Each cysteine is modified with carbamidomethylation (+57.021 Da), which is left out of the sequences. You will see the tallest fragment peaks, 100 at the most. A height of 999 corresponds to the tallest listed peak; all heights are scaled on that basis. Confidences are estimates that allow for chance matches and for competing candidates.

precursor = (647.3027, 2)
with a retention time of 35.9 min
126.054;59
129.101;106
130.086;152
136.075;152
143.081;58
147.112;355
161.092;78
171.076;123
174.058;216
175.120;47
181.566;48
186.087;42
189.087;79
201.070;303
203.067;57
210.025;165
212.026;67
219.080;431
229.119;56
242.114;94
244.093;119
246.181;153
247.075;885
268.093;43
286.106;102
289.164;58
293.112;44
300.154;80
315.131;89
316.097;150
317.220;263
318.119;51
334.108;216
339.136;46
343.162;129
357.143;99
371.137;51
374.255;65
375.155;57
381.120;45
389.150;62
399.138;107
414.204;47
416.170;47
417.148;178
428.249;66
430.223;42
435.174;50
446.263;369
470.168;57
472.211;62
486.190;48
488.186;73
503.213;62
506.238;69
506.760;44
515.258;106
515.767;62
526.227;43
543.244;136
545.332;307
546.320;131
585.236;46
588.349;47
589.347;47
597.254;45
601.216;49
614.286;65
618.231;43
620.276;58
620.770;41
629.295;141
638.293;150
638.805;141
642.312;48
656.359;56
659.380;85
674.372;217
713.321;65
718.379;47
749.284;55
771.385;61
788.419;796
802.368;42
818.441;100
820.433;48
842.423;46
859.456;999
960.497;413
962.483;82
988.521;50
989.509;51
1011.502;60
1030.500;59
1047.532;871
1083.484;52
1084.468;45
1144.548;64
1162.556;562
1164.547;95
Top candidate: MDSTANEVEAVK [confident, 99%]
Molecular formula: C52H88N14O22S
Mass error: -0.8 ppm
Explained intensity: 67%
Bond coverage: 11 of 11
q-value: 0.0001
Organism: Homo sapiens
Measured neutral mass: 1292.591 Da
Assigned peaks:
129.10	y(1)-H2O+
130.09	y(1)-NH3+
147.11	y(1)+
161.09	internal ST-CO
171.08	internal ST-H2O
186.09	internal AN
189.09	internal ST
203.07	internal DS
219.08	a(2)+
229.12	internal EV
244.09	internal NE
246.18	y(2)+
247.08	b(2)+
300.15	internal VEA
315.13	internal ANE
316.10	b(3)-H2O+
317.22	y(3)+
334.11	b(3)+
343.16	internal NEV
375.16	internal DSTA
417.15	b(4)-H2O+
428.25	y(4)-H2O+
430.22	y(8)++
446.26	y(4)+
488.19	b(5)-H2O+
515.26	y(10)-H2O++
545.33	y(5)+
638.29	precursor-H2O++
656.36	y(6)-H2O+
674.37	y(6)+
749.28	b(7)+
771.39	y(7)-NH3+
788.42	y(7)+
842.42	y(8)-NH3+
859.46	y(8)+
960.50	y(9)+
1030.50	y(10)-NH3+
1047.53	y(10)+
1144.55	y(11)-H2O+
1162.56	y(11)+

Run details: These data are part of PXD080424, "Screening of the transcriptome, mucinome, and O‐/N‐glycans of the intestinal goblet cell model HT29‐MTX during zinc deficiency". The sample material stems from Homo sapiens. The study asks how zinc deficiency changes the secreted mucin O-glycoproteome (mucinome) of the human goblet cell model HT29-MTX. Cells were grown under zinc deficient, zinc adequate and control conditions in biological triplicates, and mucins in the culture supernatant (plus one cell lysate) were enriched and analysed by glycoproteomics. The proteins had been digested by trypsin. Spectra were acquired by HCD fragmentation; the instrument was Orbitrap Eclipse.